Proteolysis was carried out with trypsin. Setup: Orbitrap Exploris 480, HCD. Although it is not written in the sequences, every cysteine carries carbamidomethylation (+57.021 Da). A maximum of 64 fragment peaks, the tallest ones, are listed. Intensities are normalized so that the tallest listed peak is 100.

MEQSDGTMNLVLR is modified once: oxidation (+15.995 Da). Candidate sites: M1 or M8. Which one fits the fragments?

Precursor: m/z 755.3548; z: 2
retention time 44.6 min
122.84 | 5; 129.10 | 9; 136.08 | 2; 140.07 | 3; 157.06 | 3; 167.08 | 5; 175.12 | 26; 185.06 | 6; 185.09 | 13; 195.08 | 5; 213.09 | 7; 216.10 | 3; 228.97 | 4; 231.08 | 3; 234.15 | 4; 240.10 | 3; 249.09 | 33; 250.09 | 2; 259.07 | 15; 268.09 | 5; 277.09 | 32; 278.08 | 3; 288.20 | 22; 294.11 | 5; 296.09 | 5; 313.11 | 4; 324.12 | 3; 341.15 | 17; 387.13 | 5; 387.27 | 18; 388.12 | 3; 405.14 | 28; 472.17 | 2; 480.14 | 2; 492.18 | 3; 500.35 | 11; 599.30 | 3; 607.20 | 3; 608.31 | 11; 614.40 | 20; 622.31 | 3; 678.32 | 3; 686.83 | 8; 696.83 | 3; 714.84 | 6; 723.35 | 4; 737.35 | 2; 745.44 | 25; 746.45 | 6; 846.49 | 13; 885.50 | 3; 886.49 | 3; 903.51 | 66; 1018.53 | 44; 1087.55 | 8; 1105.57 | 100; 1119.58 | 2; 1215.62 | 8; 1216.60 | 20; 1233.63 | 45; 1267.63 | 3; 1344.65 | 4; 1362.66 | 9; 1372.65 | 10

Modification at M1 explains y8 at 903.51, y10 at 1105.57 and y11 at 1233.63; modification at M8 does not. So it is M1: M[Oxidation]EQSDGTMNLVLR.

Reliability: 0.99
Fragment annotation: 175.12: y1 | 213.09: b2-64 | 216.10: internal-QS | 249.09: a2 | 259.07: b2-18 | 277.09: b2 | 288.20: y2 | 341.15: b3-64 | 387.13: b3-18 | 387.27: y3 | 388.12: b3-17 | 405.14: b3 | 492.18: b4 | 500.35: y4 | 607.20: b5 | 608.31: y11-18(2+) | 614.40: y5 | 723.35: precursor-64(2+) | 745.44: y6 | 846.49: y7 | 885.50: y8-18 | 903.51: y8 | 1018.53: y9 | 1087.55: y10-18 | 1105.57: y10 | 1215.62: y11-18 | 1216.60: y11-17 | 1233.63: y11 | 1344.65: y12-18 | 1362.66: y12